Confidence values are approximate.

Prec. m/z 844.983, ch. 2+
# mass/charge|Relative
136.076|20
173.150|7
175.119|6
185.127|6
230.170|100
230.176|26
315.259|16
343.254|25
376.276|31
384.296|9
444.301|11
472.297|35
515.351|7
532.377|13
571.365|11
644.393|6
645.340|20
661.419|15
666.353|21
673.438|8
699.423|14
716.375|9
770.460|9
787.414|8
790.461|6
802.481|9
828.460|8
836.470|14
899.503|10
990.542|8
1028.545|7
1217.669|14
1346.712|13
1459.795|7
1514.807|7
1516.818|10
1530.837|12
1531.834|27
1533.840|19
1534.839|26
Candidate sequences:
1) (tmt)-LEVQAEEERK(tmt), probability 99%
PTMs: a TMT 6/10/11-plex tag on the N-terminus and a TMT 6/10/11-plex tag on K10; Calculated monoisotopic mass: 1687.9510 Da; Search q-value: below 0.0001; Source protein: Pinin (PNN, Q9H307); Residues: 177-186; Order not shown by the fragments: none
Fragment annotation:
230.170  tag ion
315.259  a1
343.254  b1
376.276  y1
444.301  a2
472.297  b2
515.351  y2-17
532.377  y2
571.365  b3
644.393  y3-17
661.419  y3
699.423  b4
770.460  b5
790.461  y4
836.470  parent-17^2
899.503  b6
990.542  y6
1028.545  b7
1217.669  y8
1346.712  y9

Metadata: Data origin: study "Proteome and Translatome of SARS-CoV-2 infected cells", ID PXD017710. The sample material stems from Homo sapiens. The sample: run type: fraction series; material: cells; fraction: 2. Digest: trypsin. The instrument in this experiment was Q Exactive HF; ions were fragmented by HCD.